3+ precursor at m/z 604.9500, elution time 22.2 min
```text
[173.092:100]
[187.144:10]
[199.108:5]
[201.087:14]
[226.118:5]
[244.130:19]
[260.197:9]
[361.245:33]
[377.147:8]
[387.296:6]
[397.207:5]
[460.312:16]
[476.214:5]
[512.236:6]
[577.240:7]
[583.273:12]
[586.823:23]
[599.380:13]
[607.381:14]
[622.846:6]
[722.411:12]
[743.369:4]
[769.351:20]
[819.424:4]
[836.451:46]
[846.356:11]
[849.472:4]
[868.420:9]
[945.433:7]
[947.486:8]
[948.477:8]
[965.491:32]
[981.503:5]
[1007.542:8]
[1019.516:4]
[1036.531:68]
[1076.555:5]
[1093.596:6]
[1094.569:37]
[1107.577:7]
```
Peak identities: y3 397.207 | y3++ 199.108 | y4 512.236 | y5 583.273 | y6 769.351 | y7 868.420 | b7 846.356 | b8 945.433
Peptide call: VC[+57.0215]GHYTQVVWADSYK, 90%
Monoisotopic mass: 1811.8301 Da
Error: -1.1 ppm
Explained intensity: 12%
Likely co-fragmented peptide: TAAENDFVTLK [z=2] - b2 173.092 | b3 244.130 | y2 260.197 | y3 361.245 | y4 460.312 | y5 607.381 | y6 722.411 | y7 836.451 | y8 965.491 | y9 1036.531

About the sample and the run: Taxon: Mustela nigripes. Sample conditions: material: semen (pooled by diet group); method: C18 nanoLC 60 min, Orbitrap Exploris 480, data-dependent acquisition. Peptides were generated by digestion with trypsin.